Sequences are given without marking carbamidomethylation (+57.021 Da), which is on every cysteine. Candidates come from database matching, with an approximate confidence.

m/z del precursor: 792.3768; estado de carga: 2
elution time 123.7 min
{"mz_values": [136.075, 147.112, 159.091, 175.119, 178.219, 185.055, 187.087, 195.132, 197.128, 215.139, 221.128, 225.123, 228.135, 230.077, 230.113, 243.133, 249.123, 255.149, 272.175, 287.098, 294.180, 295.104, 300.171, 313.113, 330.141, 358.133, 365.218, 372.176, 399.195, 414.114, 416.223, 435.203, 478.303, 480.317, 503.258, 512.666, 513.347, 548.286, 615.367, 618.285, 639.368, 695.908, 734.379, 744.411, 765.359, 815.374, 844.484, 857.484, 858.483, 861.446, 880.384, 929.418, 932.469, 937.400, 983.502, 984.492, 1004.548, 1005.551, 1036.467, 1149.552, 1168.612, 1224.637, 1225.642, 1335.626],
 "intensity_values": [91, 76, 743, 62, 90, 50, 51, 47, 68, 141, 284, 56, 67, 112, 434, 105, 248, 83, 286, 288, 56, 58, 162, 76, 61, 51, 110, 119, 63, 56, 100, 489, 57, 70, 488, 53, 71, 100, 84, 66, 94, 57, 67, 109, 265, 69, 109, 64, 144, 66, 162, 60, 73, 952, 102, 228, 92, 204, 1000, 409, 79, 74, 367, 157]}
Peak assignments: imm. W (159.091); y1 (175.119); a2 (221.128); b2 (249.123); internal WI-28 (272.175); internal WI (300.171); y4-17 (399.195); y4 (416.223); b3 (435.203); y5 (503.258); b4 (548.286); y6 (618.285); y7 (765.359); y8 (880.384); y9 (937.400); y10 (1036.467); y11 (1149.552); y12 (1335.626)
ID: TFWIVGDFDSPSGR [confident, 99%]
PTMs: none | Calculated monoisotopic mass: 1582.7416 Da | Precursor mass error: -1.6 ppm | Protein's organism: Homo sapiens | Residues whose order the peaks leave open: T1-F2, P11-G13

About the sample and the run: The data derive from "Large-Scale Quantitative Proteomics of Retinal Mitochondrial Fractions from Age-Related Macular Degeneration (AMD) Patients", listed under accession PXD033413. The sample was taken from Homo sapiens. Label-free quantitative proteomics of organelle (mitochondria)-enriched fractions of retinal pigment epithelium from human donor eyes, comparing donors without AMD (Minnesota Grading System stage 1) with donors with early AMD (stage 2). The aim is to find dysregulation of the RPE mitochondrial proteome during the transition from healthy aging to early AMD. Conditions of this sample: material: retinal pigment epithelium, organelle-enriched fraction; clinical group: early AMD (Minnesota Grading System stage 2). Protein digestion was performed with trypsin. Analysis was carried out on Orbitrap Fusion Lumos.